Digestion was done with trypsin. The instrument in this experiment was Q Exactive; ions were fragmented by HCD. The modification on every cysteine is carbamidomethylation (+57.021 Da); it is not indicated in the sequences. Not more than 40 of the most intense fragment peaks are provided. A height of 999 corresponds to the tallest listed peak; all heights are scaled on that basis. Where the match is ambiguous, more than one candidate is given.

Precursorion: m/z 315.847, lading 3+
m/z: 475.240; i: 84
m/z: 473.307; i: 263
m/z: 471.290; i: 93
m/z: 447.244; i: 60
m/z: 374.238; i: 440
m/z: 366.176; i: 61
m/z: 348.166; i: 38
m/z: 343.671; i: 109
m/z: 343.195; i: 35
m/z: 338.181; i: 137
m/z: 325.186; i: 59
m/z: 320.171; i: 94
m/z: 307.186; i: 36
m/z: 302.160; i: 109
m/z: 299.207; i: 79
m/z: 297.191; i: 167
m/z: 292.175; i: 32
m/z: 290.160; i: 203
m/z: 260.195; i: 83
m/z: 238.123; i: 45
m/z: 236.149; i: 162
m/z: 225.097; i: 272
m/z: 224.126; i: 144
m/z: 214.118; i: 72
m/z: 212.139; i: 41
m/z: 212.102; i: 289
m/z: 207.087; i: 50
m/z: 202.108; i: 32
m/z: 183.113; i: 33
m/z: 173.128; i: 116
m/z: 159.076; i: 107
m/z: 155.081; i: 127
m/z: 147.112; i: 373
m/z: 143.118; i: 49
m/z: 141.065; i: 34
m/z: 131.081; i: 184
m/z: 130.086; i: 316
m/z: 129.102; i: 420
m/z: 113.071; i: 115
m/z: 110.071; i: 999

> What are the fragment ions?
- 147.112: y1 +K
- 260.195: y2 +L
- 374.238: y4 +GG
- 471.290: y5 +P
- 236.149: y5²⁺
- 225.097: b2 +HS
- 338.181: b3 +L
- 475.240: b4 +H
- 238.123: b4²⁺
- 343.671: b7²⁺ +PGG
- 129.102: y1-H2O
- 130.086: y1-NH3
- 299.207: y3-H2O
- 207.087: b2-H2O
- 320.171: b3-H2O
- 447.244: a4
- 155.081: PG internal
- 212.102: PGG internal
- 325.186: PGGL internal
- 110.071: imm. H

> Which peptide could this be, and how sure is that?
HSLHPGGLK - confident